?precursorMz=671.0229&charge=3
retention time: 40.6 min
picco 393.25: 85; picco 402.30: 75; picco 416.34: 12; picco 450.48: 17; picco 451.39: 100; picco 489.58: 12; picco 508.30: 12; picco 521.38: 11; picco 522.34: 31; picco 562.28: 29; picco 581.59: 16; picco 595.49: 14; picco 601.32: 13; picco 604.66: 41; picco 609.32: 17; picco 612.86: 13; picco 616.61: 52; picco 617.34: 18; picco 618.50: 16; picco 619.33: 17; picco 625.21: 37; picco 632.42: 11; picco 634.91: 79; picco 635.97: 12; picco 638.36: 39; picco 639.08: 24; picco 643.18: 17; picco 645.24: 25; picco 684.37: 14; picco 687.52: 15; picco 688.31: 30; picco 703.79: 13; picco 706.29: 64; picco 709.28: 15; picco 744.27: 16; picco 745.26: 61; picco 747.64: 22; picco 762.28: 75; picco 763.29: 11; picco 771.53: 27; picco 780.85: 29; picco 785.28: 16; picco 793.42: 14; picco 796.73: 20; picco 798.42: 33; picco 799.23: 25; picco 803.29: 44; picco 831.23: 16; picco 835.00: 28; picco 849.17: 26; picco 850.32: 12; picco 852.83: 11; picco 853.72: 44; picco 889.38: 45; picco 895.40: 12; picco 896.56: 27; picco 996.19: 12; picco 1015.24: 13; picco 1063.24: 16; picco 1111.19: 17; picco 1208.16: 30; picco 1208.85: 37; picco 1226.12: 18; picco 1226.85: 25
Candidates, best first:
* [iTRAQ8plex]-GEATVSFDD[Dehydrated]PPSAK[iTRAQ8plex] (0.55)
* [iTRAQ8plex]-GEATVSFD[Dehydrated]DPPSAK[iTRAQ8plex] (0.25)
* [iTRAQ8plex]-GEATVS[Dehydrated]FDDPPSAK[iTRAQ8plex] (0.05)
Interpreted peaks (best match): 451.39 y1, 402.30 y5²⁺, 762.28 b5, 706.29 y4, 745.26 b12²⁺, 803.29 y5, 604.66 b9²⁺, 625.21 y9²⁺, 522.34 y2, 780.85 b13²⁺, 562.28 b3, 849.17 b6, 645.24 b4-H2O, 609.32 y3, 744.27 b5-H2O, 785.28 y5-H2O, 581.59 y8²⁺, 831.23 b6-H2O, 1015.24 y7, 508.30 y7²⁺, 850.32 b6+i, 763.29 b5+i

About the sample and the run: Organism: Rattus rattus. Conditions of this sample: material: INS-1E insulinoma cells; strain: INS-1E. The digesting enzyme was trypsin. Instrument and fragmentation method: LTQ Orbitrap Velos, CID. Fragment tolerance: 0.5 m/z.